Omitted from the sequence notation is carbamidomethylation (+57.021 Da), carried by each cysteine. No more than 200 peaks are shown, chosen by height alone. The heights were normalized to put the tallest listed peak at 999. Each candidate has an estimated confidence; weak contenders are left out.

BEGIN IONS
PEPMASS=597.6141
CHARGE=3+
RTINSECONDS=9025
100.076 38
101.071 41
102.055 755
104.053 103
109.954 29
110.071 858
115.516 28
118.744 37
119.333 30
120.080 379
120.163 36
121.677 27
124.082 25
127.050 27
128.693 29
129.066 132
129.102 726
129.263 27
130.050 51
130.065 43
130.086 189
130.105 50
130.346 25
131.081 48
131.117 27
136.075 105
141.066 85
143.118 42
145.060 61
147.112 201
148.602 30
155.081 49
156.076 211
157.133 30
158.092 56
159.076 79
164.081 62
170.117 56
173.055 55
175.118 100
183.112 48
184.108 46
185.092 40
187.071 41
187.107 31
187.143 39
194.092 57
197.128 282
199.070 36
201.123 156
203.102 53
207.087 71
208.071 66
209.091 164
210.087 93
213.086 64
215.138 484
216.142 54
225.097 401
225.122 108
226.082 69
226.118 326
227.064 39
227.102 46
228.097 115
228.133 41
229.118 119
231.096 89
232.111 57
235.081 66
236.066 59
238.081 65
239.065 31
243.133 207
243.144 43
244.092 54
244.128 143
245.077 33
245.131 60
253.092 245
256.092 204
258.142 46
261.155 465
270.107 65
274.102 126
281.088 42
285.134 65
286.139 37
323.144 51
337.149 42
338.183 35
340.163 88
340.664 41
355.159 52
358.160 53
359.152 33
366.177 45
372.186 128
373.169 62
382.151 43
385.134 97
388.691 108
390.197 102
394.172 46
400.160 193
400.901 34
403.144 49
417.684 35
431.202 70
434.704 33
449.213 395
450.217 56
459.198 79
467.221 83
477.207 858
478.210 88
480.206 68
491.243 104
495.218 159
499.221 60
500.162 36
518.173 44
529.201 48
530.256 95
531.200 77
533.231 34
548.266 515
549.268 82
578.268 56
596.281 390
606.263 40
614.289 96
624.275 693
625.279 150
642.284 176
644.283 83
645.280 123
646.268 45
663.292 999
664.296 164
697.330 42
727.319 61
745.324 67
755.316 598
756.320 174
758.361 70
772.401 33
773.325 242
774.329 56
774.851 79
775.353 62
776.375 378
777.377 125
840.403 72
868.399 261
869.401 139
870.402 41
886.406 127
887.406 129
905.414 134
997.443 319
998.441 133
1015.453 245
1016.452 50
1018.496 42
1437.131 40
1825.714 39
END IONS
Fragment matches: y1 +K 147.112 | y2 +N 261.155 | y2++ 131.081 | y3 +E 390.197 | y4 +T 491.243 | y5 +G 548.266 | y6 +D 663.292 | y7 +L 776.375 | y7++ 388.691 | y8 +E 905.414 | y9 +L 1018.496 | y13++ 774.851 | b2 +EI 243.133 | b3 +D 358.160 | b4 +H 495.218 | b5 +F 642.284 | b6 +M 773.325 | b7 +L 886.406 | b8 +E 1015.453 | y1-H2O 129.102 | y1-NH3 130.086 | y2-H2O 243.144 | y2-NH3 244.128 | y3-H2O 372.186 | y3-NH3 373.169 | y5-H2O 530.256 | y6-H2O 645.280 | y6-NH3 646.268 | y6-H2O++ 323.144 | y7-H2O 758.361 | y8-H2O 887.406 | b2-H2O 225.122 | b4-H2O 477.207 | b5-H2O 624.275 | b6-H2O 755.316 | b7-H2O 868.399 | b7-H2O++ 434.704 | b8-H2O 997.443 | b8-H2O++ 499.221 | a1 102.055 | a2 215.138 | a4 467.221 | a5 614.289 | int GT-H2O 141.066 | int DG-CO 145.060 | int GT 159.076 | int DG 173.055 | int ID-CO 201.123 | int TE-CO 203.102 | int TE-H2O 213.086 | int DH-CO 225.097 | int EN-H2O 226.082 | int ID 229.118 | int TE 231.096 | int EN 244.092 | int ML 245.131 | int DH 253.092 | int DGT-H2O 256.092 | int DGT 274.102 | int HF 285.134 | int LDG 286.139 | int IDH 366.177 | int DHF 400.160 | int DGTE 403.144 | int DHFM 531.200 | M immonium 104.053 | H immonium 110.071 | F immonium 120.080 | a2 isotope 216.142 | b4-H2O isotope 478.210 | y5 isotope 549.268 | b5-H2O isotope 625.279 | y6 isotope 664.296 | b6-H2O isotope 756.320 | b6 isotope 774.329 | y13++ isotope 775.353 | y7 isotope 777.377 | b7-H2O isotope 869.401 | b7-H2O 2nd isotope 870.402 | b8-H2O isotope 998.441 | b8 isotope 1016.452
Peptide call: EIDHFMLELDGTENK
P(correct): 99%
Modifications: none
Formula: C77H119N19O28S
Error: +0.7 ppm
Share of listed intensity explained: 73%
Bonds covered: 13 of 14
Measured neutral mass: 1789.820 Da

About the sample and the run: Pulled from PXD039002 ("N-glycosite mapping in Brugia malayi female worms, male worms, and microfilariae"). The biological material was derived from Brugia malayi. Sample details: material: whole worms; time: adult male; treatment: PNGase F deglycosylation in 18O water; extract: total tryptic peptides (no enrichment). Protease used: trypsin. MS/MS acquired on Q Exactive.